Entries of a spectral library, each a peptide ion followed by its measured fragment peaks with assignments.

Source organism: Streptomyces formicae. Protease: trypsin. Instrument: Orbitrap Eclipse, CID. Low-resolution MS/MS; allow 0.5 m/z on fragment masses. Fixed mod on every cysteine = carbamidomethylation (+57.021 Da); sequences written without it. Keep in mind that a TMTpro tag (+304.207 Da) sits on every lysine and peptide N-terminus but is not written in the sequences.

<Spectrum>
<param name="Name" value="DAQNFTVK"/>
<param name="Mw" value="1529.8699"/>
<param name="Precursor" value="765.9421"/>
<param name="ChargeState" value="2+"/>
<mass>230.2 420.2 451.3 491.3 550.4 613.9 619.3 651.4 703.3 712.8 716.2 721.7 724.0 726.6 730.9 732.4 733.3 733.8 734.8 743.9 745.0 747.8 748.3 756.9 757.4 757.9 798.5 861.8 862.6 863.1 880.4 881.3 912.5 936.9 954.6 963.4 981.4 1032.4 1040.6 1052.6 1062.5 1063.5 1080.5 1081.0 1081.5 1098.6 1111.6 1112.6 1226.7 1298.7 1301.7 1355.7 1356.7 1369.8 1370.7 1371.7 1372.7 1373.3 1373.8 1374.7 1375.7 1376.7 1377.7 1402.7</mass>
<i>0.023 0.235 0.378 0.067 0.125 0.034 0.104 0.207 0.024 0.032 0.023 0.021 0.034 0.026 0.044 0.026 0.109 0.029 0.033 0.043 0.028 0.047 0.031 0.189 0.281 0.043 0.090 0.029 0.028 0.022 0.165 0.027 0.133 0.022 0.023 0.038 0.126 0.026 0.100 0.038 0.153 0.032 0.322 0.030 0.041 0.027 0.411 0.029 0.073 0.020 0.157 0.041 0.087 0.051 0.230 0.058 0.074 0.020 1.000 0.537 0.158 0.165 0.025 0.041</i>
<annotation>"" "b1+" "y1+" "b2+" "y2+" "" "b3+" "y3+" "" "" "" "" "" "" "" "" "b4+" "" "" "" "" "" "" "prec-H2O++" "" "" "y4+" "" "" "" "b5+" "b5+ 13C" "y5+" "" "" "b6-H2O+" "b6+" "" "y6+" "a7+" "b7-H2O+" "" "b7+" "" "" "" "y7+" "y7+ 13C" "" "" "" "" "" "" "" "" "" "" "" "" "" "" "" ""</annotation>
</Spectrum>
Est. probability: 99%

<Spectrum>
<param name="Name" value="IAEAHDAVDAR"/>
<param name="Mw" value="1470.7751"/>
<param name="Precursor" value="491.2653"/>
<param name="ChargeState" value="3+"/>
<mass>175.0 229.1 230.1 246.1 247.1 361.2 362.2 363.2 392.2 392.7 399.7 413.7 414.3 415.8 420.3 427.6 428.1 428.7 445.4 461.2 465.2 465.7 471.2 471.7 473.3 479.8 480.2 480.6 482.2 482.8 483.3 506.7 507.2 531.3 556.4 556.8 562.3 563.2 595.3 596.5 597.2 601.4 602.0 602.4 602.7 603.2 603.8 613.3 613.8 614.3 614.9 618.4 619.5 620.4 621.2 622.3 646.3 647.3 659.1 689.4 690.3 824.5 826.4 867.4</mass>
<i>0.026 0.035 0.022 0.535 0.105 0.105 0.055 0.034 0.042 0.035 0.064 0.074 0.033 0.025 0.030 0.092 0.082 0.025 0.047 0.026 0.134 0.028 0.108 0.092 0.047 0.024 0.050 0.026 0.026 0.073 0.056 0.054 0.054 0.046 0.030 0.030 0.024 0.019 0.037 0.040 0.026 0.203 0.049 0.093 0.115 0.235 0.036 0.028 0.570 1.000 0.198 0.104 0.043 0.089 0.067 0.046 0.086 0.038 0.025 0.069 0.059 0.020 0.022 0.044</i>
<annotation>"y1+" "y2-NH3+" "" "y2+" "" "y3+" "" "" "y7++" "" "" "b5++" "" "" "" "y8++" "" "" "" "" "" "" "b6++" "" "" "" "" "" "" "" "" "b7++" "" "y5+" "b8++" "" "" "" "" "" "" "" "" "" "" "" "" "" "b9++" "" "" "b3+" "b3+ 13C" "" "" "" "y6+" "y6+ 13C" "" "b4+" "" "" "b5+" ""</annotation>
</Spectrum>
Est. probability: 99%

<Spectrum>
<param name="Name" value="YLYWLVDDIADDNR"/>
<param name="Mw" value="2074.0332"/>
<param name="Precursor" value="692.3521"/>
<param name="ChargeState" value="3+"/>
<mass>289.2 330.1 404.2 443.2 451.3 463.8 465.7 466.2 501.1 502.1 508.3 516.7 519.2 520.2 521.7 522.3 522.8 545.4 548.4 564.3 571.8 572.3 573.2 581.4 590.2 591.2 618.9 629.4 631.7 642.9 657.2 657.6 665.7 674.4 675.5 676.2 683.4 703.4 704.3 729.3 743.4 743.9 744.4 745.5 778.9 779.4 818.4 915.4 916.4 930.5 931.5 933.4 934.3 1014.4 1015.5 1032.4 1033.5 1043.6 1044.5 1142.7 1145.5 1372.6 1372.9 1373.7</mass>
<i>0.036 0.025 0.050 0.057 0.227 0.021 0.127 0.049 0.026 0.041 0.037 0.055 0.359 0.048 0.072 0.459 0.091 0.041 0.128 0.021 0.648 0.226 0.096 0.042 0.445 0.096 0.045 0.065 0.050 0.025 0.023 0.032 0.028 0.524 1.000 0.028 0.033 0.077 0.027 0.035 0.409 0.147 0.235 0.035 0.379 0.197 0.087 0.056 0.045 0.281 0.090 0.265 0.069 0.027 0.044 0.131 0.037 0.190 0.066 0.043 0.031 0.029 0.039 0.035</i>
<annotation>"y2+" "" "y3+" "" "" "" "b4++" "" "y4-H2O+" "" "" "y9++" "y4+" "y4+ 13C" "" "b5++" "" "" "" "" "b6++" "" "" "b2+" "y5+" "y5+ 13C" "" "b7++" "" "" "" "" "" "" "" "" "" "y6+" "y6+ 13C" "" "b9++" "" "" "" "b10++" "" "y7+" "y8-H2O+" "" "b4+" "b4+ 13C" "y8+" "y8+ 13C" "" "" "y9+" "y9+ 13C" "b5+" "b5+ 13C" "b6+" "y10+" "" "b8+" "b8+ 13C"</annotation>
</Spectrum>
Est. probability: 99%

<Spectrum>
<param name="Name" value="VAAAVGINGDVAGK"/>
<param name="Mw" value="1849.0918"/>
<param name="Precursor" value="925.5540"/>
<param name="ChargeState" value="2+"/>
<mass>376.3 404.3 451.3 475.3 508.3 546.4 579.4 617.4 678.5 688.5 716.5 773.4 778.4 790.5 804.4 850.5 851.9 872.4 873.1 876.5 885.1 886.6 890.6 895.4 895.8 896.3 899.2 899.6 903.5 904.0 904.7 907.6 908.3 911.0 913.7 916.5 917.0 949.6 964.5 965.5 1000.6 1077.6 1134.7 1135.6 1172.7 1233.7 1234.6 1271.7 1304.7 1342.7 1375.8 1376.8 1399.8 1446.8 1447.8 1620.9 1688.9 1689.9 1690.9 1691.9 1692.9 1694.0 1695.0 1696.0</mass>
<i>0.104 0.338 0.107 0.227 0.314 0.357 0.287 0.596 0.451 0.076 0.750 0.286 0.084 0.099 0.125 0.252 0.076 0.091 0.085 0.113 0.088 0.414 0.208 0.134 0.092 0.081 0.100 0.085 0.143 0.080 0.080 0.568 0.095 0.097 0.098 0.118 0.108 0.126 0.547 0.076 0.194 0.133 1.000 0.150 0.583 0.467 0.103 0.292 0.438 0.319 0.348 0.077 0.141 0.608 0.088 0.111 0.084 0.188 0.083 0.117 0.487 0.267 0.326 0.197</i>
<annotation>"a1+" "b1+" "y1+" "b2+" "y2+" "b3+" "y3+" "b4+" "y4+" "" "b5+" "b6+" "" "" "" "y6+" "" "" "" "" "" "b7+" "" "" "" "" "" "" "" "" "" "" "" "" "" "prec-H2O++" "" "" "y7+" "y7+ 13C" "b8+" "y8+" "y9+" "y9+ 13C" "b10+" "y10+" "y10+ 13C" "b11+" "y11+" "b12+" "y12+" "y12+ 13C" "b13+" "y13+" "y13+ 13C" "" "" "" "" "" "" "" "" ""</annotation>
</Spectrum>
Est. probability: 99%

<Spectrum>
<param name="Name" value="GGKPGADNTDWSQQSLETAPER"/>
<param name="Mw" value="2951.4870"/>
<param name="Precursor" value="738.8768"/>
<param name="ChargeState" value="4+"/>
<mass>401.2 402.2 426.2 426.8 472.3 473.3 570.1 570.5 573.3 574.4 599.2 684.7 685.9 686.8 698.6 699.4 702.4 703.4 704.0 704.5 707.3 707.6 708.0 708.3 712.8 713.3 713.7 714.2 721.3 722.1 730.4 745.7 761.4 762.2 794.2 794.7 815.4 816.4 822.2 822.8 828.0 828.4 828.8 845.7 846.1 846.5 851.8 852.3 854.4 855.0 855.4 884.2 897.9 898.4 902.5 903.5 961.9 962.4 963.0 1026.5 1027.0 1030.4 1061.0 1126.5</mass>
<i>0.548 0.146 0.108 0.077 0.179 0.063 0.042 0.051 0.147 0.052 0.046 0.315 0.069 0.040 0.063 0.042 0.183 0.115 0.060 0.236 0.068 0.145 0.091 0.054 0.066 0.170 0.155 0.145 0.075 0.048 0.126 0.086 0.118 0.068 0.175 0.086 0.053 0.083 0.281 0.078 0.322 0.121 0.078 1.000 0.651 0.276 0.189 0.139 0.134 0.165 0.067 0.038 0.043 0.075 0.060 0.082 0.052 0.066 0.038 0.066 0.040 0.055 0.036 0.042</i>
<annotation>"y3+" "y3+ 13C" "b3++" "" "y4+" "y4+ 13C" "" "" "y5+" "y5+ 13C" "" "" "" "" "" "" "y6+" "" "b9++" "" "" "" "" "" "" "" "" "" "" "" "" "" "b10++" "" "" "" "y7+" "" "" "" "" "" "" "y20+++ or b11-H2O++" "" "" "" "" "b11++" "" "" "" "" "" "y8+" "" "b13++" "" "" "" "" "" "" ""</annotation>
</Spectrum>
Est. probability: 99%

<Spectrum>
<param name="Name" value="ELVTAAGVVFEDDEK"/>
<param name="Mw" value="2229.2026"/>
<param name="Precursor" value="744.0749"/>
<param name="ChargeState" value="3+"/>
<mass>400.7 409.3 445.2 445.5 451.3 452.2 473.7 474.3 491.2 507.1 522.8 523.3 523.8 534.7 543.8 562.4 572.4 572.8 573.4 580.2 580.5 581.4 593.3 606.2 636.2 646.4 646.9 687.9 695.2 695.5 696.3 710.9 731.9 762.3 792.4 810.4 811.3 818.4 825.4 834.4 881.9 889.6 890.4 890.8 891.3 921.4 939.1 939.5 940.4 946.5 962.4 963.9 1045.6 1046.5 1068.5 1069.5 1086.6 1087.4 1134.4 1144.6 1145.6 1185.6 1186.5 1291.7</mass>
<i>0.081 0.044 0.058 0.039 0.606 0.082 0.464 0.080 0.036 0.058 0.078 0.759 0.207 0.061 0.173 0.042 0.056 1.000 0.293 0.141 0.127 0.042 0.119 0.064 0.146 0.454 0.163 0.133 0.070 0.069 0.034 0.183 0.041 0.034 0.098 0.422 0.076 0.101 0.052 0.035 0.033 0.180 0.090 0.075 0.040 0.128 0.042 0.294 0.093 0.132 0.041 0.036 0.442 0.150 0.138 0.033 0.398 0.118 0.058 0.330 0.119 0.086 0.061 0.033</i>
<annotation>"" "" "" "" "y1+" "y1+ 13C" "b7++" "" "" "" "" "b8++" "" "" "y6++" "y2-H2O+" "" "b9++" "" "" "y2+" "y2+ 13C" "y7++" "" "" "b10++ or b3+" "" "" "" "y3+" "" "b11++" "" "" "y4-H2O+" "y4+" "y4+ 13C" "b5+" "" "" "" "b6+" "" "" "" "y5-H2O+" "" "y5+" "y5+ 13C" "b7+" "" "" "b8+" "b8+ 13C" "y6-H2O+" "" "y6+" "y6+ 13C" "" "b9+" "b9+ 13C" "y7+" "y7+ 13C" "b10+"</annotation>
</Spectrum>
Est. probability: 99%